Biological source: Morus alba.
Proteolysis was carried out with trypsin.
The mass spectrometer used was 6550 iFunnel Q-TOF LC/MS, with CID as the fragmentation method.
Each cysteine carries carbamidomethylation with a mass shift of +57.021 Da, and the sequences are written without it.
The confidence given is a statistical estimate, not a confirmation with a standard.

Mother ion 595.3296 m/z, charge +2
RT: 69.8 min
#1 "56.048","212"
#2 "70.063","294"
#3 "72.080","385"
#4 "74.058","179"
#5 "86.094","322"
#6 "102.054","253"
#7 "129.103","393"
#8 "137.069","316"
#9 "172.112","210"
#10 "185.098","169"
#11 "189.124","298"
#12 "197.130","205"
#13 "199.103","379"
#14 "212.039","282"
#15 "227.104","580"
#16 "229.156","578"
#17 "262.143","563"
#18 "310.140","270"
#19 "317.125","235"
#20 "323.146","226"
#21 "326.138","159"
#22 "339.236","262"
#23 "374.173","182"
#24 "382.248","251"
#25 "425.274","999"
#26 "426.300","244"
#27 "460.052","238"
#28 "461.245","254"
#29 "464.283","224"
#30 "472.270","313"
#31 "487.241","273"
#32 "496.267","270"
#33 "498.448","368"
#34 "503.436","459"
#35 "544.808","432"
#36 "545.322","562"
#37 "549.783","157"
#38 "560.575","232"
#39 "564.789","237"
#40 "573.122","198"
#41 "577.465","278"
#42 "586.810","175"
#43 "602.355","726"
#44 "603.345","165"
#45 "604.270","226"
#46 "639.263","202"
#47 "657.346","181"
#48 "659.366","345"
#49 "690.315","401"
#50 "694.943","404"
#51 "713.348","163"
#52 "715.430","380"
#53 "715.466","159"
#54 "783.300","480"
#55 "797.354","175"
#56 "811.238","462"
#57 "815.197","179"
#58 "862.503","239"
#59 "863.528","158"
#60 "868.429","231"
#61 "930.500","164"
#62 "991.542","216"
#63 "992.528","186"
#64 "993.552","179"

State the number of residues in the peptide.
Length: 11 residues.

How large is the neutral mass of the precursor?
A neutral mass of 1188.645 Da follows from (m/z − 1.00728) × 2.

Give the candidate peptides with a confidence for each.
TPEFLGLAVDK
Assignment confidence: confident, 99%

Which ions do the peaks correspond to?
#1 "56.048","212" none
#2 "70.063","294" imm. P
#3 "72.080","385" imm. V
#4 "74.058","179" none
#5 "86.094","322" imm. L/I
#6 "102.054","253" imm. E
#7 "129.103","393" y1-H2O
#8 "137.069","316" none
#9 "172.112","210" none
#10 "185.098","169" none
#11 "189.124","298" none
#12 "197.130","205" none
#13 "199.103","379" none
#14 "212.039","282" none
#15 "227.104","580" none
#16 "229.156","578" none
#17 "262.143","563" y2
#18 "310.140","270" b3-H2O
#19 "317.125","235" none
#20 "323.146","226" none
#21 "326.138","159" none
#22 "339.236","262" none
#23 "374.173","182" internal PEF
#24 "382.248","251" none
#25 "425.274","999" none
#26 "426.300","244" none
#27 "460.052","238" none
#28 "461.245","254" none
#29 "464.283","224" none
#30 "472.270","313" none
#31 "487.241","273" none
#32 "496.267","270" y9++
#33 "498.448","368" none
#34 "503.436","459" none
#35 "544.808","432" y10++
#36 "545.322","562" y5
#37 "549.783","157" none
#38 "560.575","232" none
#39 "564.789","237" none
#40 "573.122","198" none
#41 "577.465","278" none
#42 "586.810","175" precursor-NH3++
#43 "602.355","726" y6
#44 "603.345","165" none
#45 "604.270","226" none
#46 "639.263","202" none
#47 "657.346","181" none
#48 "659.366","345" none
#49 "690.315","401" none
#50 "694.943","404" none
#51 "713.348","163" none
#52 "715.430","380" y7
#53 "715.466","159" none
#54 "783.300","480" none
#55 "797.354","175" none
#56 "811.238","462" none
#57 "815.197","179" none
#58 "862.503","239" y8
#59 "863.528","158" none
#60 "868.429","231" none
#61 "930.500","164" none
#62 "991.542","216" y9
#63 "992.528","186" none
#64 "993.552","179" none

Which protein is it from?
Subtilisin-like protease (L484_027403, W9R6D5, Morus notabilis), residues 108 to 118.

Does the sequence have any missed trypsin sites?
None present.